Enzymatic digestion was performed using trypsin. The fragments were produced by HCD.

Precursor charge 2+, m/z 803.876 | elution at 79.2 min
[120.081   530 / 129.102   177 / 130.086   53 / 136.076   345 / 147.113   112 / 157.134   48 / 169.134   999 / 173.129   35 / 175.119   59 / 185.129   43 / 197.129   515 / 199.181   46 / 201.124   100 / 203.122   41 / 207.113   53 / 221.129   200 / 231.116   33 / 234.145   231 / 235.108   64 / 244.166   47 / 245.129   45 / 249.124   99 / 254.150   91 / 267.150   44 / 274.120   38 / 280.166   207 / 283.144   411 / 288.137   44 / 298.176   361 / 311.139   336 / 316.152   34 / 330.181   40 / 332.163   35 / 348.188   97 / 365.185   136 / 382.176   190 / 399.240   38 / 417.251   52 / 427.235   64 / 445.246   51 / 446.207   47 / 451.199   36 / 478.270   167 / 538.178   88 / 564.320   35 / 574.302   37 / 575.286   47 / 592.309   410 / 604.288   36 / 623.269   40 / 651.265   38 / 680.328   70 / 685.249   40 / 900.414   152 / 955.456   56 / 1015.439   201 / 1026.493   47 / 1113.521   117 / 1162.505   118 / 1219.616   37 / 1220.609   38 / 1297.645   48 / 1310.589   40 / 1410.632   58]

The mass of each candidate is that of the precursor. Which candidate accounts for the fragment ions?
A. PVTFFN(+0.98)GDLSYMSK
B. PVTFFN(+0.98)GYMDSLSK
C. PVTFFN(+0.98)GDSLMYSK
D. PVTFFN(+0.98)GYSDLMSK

PVTFFN(+0.98)GYSDLMSK, listed as D.

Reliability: very strong
Ion assignments: 147.113 (y1) | 234.145 (y2) | 365.185 (y3) | 478.270 (y4) | 680.328 (y6) | 900.414 (y8) | 1015.439 (y9) | 1162.505 (y10) | 1410.632 (y12) | 197.129 (b2) | 298.176 (b3) | 445.246 (b4) | 592.309 (b5) | 129.102 (y1-H2O) | 130.086 (y1-NH3) | 575.286 (y5-H2O) | 280.166 (b3-H2O) | 427.235 (b4-H2O) | 574.302 (b5-H2O) | 169.134 (a2) | 417.251 (a4) | 564.320 (a5) | 173.129 (internal VT-CO) | 201.124 (internal VT) | 221.129 (internal TF-CO) | 249.124 (internal TF) | 316.152 (internal SDL) | 332.163 (internal LMS) | 120.081 (immonium F) | 136.076 (immonium Y)